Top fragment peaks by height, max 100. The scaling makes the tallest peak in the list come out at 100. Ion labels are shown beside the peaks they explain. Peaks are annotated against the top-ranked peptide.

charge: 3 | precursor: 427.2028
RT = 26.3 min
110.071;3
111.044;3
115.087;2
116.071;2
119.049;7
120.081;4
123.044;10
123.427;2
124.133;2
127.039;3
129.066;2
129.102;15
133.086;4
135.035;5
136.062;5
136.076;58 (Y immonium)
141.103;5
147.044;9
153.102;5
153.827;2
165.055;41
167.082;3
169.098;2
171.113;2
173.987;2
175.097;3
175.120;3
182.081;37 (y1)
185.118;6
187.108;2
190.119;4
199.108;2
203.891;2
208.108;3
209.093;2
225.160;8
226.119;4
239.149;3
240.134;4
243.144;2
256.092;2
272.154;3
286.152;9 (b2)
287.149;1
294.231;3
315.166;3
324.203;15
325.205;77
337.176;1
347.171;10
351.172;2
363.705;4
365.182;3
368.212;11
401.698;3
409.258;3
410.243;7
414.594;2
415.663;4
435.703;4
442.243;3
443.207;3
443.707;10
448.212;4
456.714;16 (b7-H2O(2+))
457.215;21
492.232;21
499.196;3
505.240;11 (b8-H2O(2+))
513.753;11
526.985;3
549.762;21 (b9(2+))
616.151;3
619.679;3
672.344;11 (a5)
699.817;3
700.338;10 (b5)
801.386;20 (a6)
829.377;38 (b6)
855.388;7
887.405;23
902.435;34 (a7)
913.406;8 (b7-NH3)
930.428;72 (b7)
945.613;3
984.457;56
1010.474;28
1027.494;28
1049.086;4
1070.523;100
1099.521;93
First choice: REREEETPAY, probability 99%
Molecular formula: C53H82N16O21
Calculated mass: 1278.5840 Da
Precursor error: +2.0 ppm
Bond coverage: 5 of 9
Taxon: Homo sapiens
Order not fixed by the main ion series: R1-E2, R3-E5, P8-A9

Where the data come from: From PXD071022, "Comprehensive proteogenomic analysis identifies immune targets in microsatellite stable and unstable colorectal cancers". Species sampled: Homo sapiens. Conditions of this sample: material: primary tumor tissue (sigmoid colon); clinical group: colon adenocarcinoma; extract: HLA class I peptides (W6/32 immunoprecipitation). These peptides were analyzed without prior protease digestion. Source instrument: Orbitrap Ascend.